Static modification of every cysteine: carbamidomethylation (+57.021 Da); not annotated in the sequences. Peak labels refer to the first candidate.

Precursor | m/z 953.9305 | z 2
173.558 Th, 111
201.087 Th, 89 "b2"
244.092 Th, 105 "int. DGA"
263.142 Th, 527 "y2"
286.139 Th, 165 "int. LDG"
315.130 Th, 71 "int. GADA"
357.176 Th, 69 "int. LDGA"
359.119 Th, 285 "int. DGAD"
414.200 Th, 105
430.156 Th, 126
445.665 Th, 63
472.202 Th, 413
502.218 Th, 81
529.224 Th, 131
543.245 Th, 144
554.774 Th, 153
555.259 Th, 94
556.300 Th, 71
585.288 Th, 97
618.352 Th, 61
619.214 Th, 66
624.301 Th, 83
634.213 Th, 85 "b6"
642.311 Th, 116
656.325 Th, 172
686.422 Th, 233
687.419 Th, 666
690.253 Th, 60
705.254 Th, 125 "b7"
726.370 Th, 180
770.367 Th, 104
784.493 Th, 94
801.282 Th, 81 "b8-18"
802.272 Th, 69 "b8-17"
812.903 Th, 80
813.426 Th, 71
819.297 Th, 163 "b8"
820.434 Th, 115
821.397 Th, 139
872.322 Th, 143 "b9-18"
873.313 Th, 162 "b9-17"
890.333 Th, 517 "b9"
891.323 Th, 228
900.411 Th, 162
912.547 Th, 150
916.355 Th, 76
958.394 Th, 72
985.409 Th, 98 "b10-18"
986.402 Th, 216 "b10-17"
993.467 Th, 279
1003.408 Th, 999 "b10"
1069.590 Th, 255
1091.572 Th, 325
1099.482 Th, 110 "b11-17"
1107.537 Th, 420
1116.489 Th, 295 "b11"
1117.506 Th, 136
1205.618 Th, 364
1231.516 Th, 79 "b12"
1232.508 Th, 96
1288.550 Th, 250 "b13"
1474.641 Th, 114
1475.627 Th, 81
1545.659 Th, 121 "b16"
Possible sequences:
- AEASDCANAILDGADAVML (confident)
PTMs: only the fixed ones
Elemental formula: C77H127N21O31S2
Monoisotopic mass: 1905.8448 Da
Matched intensity: 42%
Measured neutral mass: 1905.846 Da
Cleavage: one end was not made by the enzyme
Order not shown by the fragments: A1-E2, A3-C6, A14-A16, M18-L19

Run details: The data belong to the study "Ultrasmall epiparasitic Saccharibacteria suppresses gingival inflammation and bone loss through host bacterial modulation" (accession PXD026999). Sample origin: Schaalia odontolytica. Recorded for this sample: material: cell wall; medium: brain heart infusion (BHI) broth; time: 24 h growth; extract: mutanolysin-released cell wall proteins. For digestion, trypsin was used. Instrument = Orbitrap Fusion.